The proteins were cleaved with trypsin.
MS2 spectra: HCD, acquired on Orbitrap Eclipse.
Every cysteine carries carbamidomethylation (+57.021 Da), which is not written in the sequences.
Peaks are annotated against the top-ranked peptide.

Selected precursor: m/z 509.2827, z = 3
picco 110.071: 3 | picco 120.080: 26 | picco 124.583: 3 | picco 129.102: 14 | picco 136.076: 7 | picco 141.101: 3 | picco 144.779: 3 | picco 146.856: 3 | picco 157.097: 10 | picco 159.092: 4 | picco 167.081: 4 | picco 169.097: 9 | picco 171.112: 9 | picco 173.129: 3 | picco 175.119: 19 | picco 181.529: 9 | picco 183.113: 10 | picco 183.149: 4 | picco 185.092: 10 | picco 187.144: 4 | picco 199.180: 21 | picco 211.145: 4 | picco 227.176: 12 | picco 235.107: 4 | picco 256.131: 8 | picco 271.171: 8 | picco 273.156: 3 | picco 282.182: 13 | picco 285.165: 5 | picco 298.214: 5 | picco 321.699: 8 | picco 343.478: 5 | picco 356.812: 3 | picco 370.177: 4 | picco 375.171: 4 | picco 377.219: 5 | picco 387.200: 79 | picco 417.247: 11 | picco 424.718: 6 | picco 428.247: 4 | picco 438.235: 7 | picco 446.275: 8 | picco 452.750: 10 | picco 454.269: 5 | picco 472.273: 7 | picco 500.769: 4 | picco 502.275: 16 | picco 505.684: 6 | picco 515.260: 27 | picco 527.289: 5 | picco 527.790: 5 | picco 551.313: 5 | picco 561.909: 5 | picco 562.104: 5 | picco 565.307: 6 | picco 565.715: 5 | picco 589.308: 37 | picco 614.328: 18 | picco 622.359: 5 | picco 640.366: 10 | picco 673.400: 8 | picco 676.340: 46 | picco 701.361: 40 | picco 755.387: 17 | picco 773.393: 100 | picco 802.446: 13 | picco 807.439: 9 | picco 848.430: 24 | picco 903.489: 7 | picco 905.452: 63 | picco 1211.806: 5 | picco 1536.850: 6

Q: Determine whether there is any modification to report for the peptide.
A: No, none.

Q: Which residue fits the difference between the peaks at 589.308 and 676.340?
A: The gap is 87.032, which matches serine (S), residue mass 87.032.

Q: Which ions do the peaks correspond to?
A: y8 773.393; y8 2+ 387.200; y7 676.340; y6 589.308; a2 199.180; y1 175.119; y8-H2O 755.387; y5 502.275; internal PAL 282.182; b2 227.176; internal SP 185.092; internal SP-CO 157.097; b7 640.366; internal PA 169.097; internal SPA 256.131; b5 472.273; y11 2+ 527.790; b3 298.214; b7-H2O 622.359; b5-H2O 454.269; internal LP-CO 183.149; internal LP 211.145; internal SP-H2O 167.081

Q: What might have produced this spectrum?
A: LLASSPALPSSGAQAR, 99%

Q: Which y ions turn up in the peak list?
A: y1, y5, y6, y7, y8 and y11.